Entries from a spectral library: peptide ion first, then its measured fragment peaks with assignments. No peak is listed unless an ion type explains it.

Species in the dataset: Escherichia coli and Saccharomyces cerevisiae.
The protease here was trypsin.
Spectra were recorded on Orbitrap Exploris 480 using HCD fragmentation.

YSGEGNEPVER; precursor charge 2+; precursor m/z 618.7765
136.076 <100>(imm(Y)) 145.061 <3>(int. SG) 159.077 <3>(int. GE-28) 175.119 <16>(y1) 187.071 <9>(int. GE) 223.107 <40>(a2)
233.092 <6>(b2-18) 244.092 <5>(int. NE) 251.102 <18>(b2) 256.092 <1>(int. SGE-18) 274.103 <6>(int. SGE) 290.113 <16>(b3-18)
301.114 <2>(int. EGN) 304.162 <6>(y2) 308.124 <3>(b3) 331.125 <2>(int. SGEG) 403.229 <3>(y3) 409.173 <3>(a4)
437.165 <2>(b4) 483.253 <5>(y4-17) 500.282 <56>(y4) 611.313 <3>(y5-18) 629.325 <15>(y5) 726.339 <2>(y6-17)
743.368 <11>(y6) 783.364 <3>(y7-17) 800.389 <55>(y7) 911.419 <2>(y8-18) 929.428 <10>(y8) 969.425 <3>(y9-17)
986.452 <55>(y9) 1055.476 <4>(y10-18) 1056.466 <4>(y10-17) 1073.485 <36>(y10)
Estimated confidence: 99%